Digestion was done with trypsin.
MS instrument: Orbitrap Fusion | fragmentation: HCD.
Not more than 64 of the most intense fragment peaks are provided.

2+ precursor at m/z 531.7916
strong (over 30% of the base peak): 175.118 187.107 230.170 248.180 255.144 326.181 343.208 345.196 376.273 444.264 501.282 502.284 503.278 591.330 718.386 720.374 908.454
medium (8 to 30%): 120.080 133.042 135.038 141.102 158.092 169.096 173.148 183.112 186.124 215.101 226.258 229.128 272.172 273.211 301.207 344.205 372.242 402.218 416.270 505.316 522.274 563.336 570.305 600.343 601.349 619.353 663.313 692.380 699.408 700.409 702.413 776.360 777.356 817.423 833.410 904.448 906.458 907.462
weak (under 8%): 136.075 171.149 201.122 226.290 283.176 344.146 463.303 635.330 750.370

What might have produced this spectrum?
(+229.16)-DVFEPAR, probability 99%

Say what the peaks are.
120.080 immonium F | 158.092 y1-NH3 | 175.118 y1 | 229.128 y2-NH3 | 230.170 tag ion | 326.181 y3-NH3 | 343.208 y3 | 345.196 b1 | 416.270 a2 | 444.264 b2 | 563.336 a3 | 591.330 b3 | 692.380 a4 | 718.386 y6 | 720.374 b4 | 817.423 b5

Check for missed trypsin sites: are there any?
No missed cleavages.

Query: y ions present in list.
y1, y3 and y6.